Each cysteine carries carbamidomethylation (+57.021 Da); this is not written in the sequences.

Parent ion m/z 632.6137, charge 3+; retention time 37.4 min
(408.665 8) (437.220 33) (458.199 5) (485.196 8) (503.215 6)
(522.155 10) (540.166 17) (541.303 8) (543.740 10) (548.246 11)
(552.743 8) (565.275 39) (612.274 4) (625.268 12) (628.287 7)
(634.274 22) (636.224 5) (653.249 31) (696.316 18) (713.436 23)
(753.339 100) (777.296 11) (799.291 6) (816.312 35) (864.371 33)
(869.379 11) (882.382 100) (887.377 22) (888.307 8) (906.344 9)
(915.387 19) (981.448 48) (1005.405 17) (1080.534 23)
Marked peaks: 437.22: y3, 522.16: b5-H2O, 540.17: b5, 548.25: y4-NH3, 565.28: y4, 636.22: b6-NH3, 653.25: b6, 696.32: y5, 753.34: y6, 799.29: b7-NH3, 816.31: b7, 864.37: y7-H2O, 869.38: y14²⁺, 882.38: y7, 915.39: b8, 981.45: y8
First choice: SAENNLYVVEGMQFDR + an aluminium ion in place of three protons (+23.958 Da) (site open)
ID confidence: 90%
Measured neutral mass: 1894.819 Da

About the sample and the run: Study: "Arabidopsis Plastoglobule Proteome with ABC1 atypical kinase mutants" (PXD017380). Source species: Arabidopsis thaliana. The sample: strain: Col-0; time: 2.5 weeks growth; medium: soil, 16 hour photoperiod. The peptides result from digestion with trypsin. Tandem mass spectra were obtained on Q Exactive.